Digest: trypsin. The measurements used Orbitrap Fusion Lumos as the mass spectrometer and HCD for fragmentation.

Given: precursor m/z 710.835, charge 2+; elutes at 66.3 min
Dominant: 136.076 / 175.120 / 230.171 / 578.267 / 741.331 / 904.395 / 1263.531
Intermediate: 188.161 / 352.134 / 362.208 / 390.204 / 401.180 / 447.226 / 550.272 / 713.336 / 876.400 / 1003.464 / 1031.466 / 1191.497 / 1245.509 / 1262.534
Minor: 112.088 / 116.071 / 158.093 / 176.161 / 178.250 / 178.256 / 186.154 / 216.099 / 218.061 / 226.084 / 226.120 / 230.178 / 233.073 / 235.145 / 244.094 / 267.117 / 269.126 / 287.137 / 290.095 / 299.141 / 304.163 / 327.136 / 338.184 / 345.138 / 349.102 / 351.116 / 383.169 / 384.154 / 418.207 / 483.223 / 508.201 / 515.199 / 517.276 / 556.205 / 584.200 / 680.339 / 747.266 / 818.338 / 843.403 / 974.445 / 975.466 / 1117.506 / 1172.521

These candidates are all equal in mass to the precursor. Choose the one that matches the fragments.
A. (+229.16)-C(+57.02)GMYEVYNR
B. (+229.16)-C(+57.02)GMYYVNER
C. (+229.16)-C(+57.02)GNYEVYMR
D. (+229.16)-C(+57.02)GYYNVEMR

Selected: B, (+229.16)-C(+57.02)GMYYVNER. Series b and y, matched ions: 9 for A, 15 for B, 5 for C and 5 for D.

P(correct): 99%
Annotation: 112.088 -> immonium R-NH3; 136.076 -> immonium Y; 158.093 -> y1-NH3; 175.120 -> y1; 216.099 -> int(NE-CO); 226.084 -> int(NE-H2O); 230.171 -> tag ion; 244.094 -> int(NE); 287.137 -> y2-NH3; 299.141 -> int(YY-CO); 304.163 -> y2; 327.136 -> int(YY); 352.134 -> int(GMY); 362.208 -> a1; 390.204 -> b1; 401.180 -> y3-NH3; 418.207 -> y3; 447.226 -> b2; 515.199 -> int(GMYY); 517.276 -> y4; 550.272 -> a3; 578.267 -> b3; 680.339 -> y5; 713.336 -> a4; 741.331 -> b4; 843.403 -> y6; 876.400 -> a5; 904.395 -> b5; 974.445 -> y7; 975.466 -> a6; 1003.464 -> b6; 1031.466 -> y8; 1117.506 -> b7